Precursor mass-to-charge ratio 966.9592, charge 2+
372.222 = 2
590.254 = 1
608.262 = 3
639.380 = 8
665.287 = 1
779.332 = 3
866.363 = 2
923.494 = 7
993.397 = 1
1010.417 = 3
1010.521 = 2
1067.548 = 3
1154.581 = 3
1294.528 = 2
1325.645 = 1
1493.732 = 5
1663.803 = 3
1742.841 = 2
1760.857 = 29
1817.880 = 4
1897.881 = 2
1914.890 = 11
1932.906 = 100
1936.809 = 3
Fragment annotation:
  372.22 y4
  639.38 y7
  923.49 y10
  1010.52 y11
  1067.55 y12
  1154.58 y13
  1325.65 y15
  1493.73 y17
  1663.80 y19
  1760.86 y20
  1817.88 y21
  608.26 b7
  665.29 b8
  779.33 b9
  866.36 b10
  1010.42 b12
  1294.53 b15
  1742.84 y20-H2O
  590.25 b7-H2O
  993.40 b12-NH3
  1932.91 precursor
Best candidate: DGPP(ox)GPAGNSGSP(ox)GNPGIAGPK
How sure: medium, 70%

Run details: The sample was prepared from Mus musculus. Conditions of this sample: material: sperm from caudal epididymis; time: 8 weeks old; multiplexed genotypes: Tmem232 knockout and wild type. Proteolytic enzyme: trypsin. Data acquired on timsTOF Pro. Fragment m/z values are singly charged equivalents where a charge could be assigned, and as recorded otherwise.